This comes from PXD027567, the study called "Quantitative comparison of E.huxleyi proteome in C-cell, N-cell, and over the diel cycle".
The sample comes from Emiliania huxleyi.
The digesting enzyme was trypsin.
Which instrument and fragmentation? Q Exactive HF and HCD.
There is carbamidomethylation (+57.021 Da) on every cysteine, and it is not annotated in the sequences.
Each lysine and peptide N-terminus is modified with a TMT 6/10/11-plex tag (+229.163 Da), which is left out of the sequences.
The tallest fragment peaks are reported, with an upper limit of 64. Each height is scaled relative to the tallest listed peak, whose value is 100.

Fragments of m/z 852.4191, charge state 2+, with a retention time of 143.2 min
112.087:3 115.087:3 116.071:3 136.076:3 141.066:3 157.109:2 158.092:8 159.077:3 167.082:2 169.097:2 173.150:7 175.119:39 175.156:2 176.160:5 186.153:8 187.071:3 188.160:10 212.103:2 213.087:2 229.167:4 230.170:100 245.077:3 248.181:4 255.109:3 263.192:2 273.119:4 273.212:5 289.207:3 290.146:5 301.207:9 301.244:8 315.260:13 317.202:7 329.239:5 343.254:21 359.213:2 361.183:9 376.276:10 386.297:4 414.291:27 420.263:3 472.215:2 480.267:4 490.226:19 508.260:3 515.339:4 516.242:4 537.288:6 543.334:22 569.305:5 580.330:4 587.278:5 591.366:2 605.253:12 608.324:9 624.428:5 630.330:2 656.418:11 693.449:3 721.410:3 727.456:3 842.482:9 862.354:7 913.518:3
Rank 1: LAELADAADDEADR
Confidence in the match: confident
Intensity explained: 66% | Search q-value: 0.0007 | Stretches of unproven order: A8-D9
Fragment ions: y1 +R = 175.119, y2 +D = 290.146, y3 +A = 361.183, y4 +E = 490.226, y5 +D = 605.253, y8 +AAD = 862.354, b1 +L = 343.254, b2 +A = 414.291, b3 +E = 543.334, b4 +L = 656.418, b5 +A = 727.456, b6 +D = 842.482, b7 +A = 913.518, y1-H2O = 157.109, y1-NH3 = 158.092, y2-NH3 = 273.119, y4-H2O = 472.215, a1 = 315.260, a2 = 386.297, a3 = 515.339, AD-CO internal = 159.077, AD internal = 187.071, DE internal = 245.077, immonium R-NH3 = 112.087, tag ion = 230.170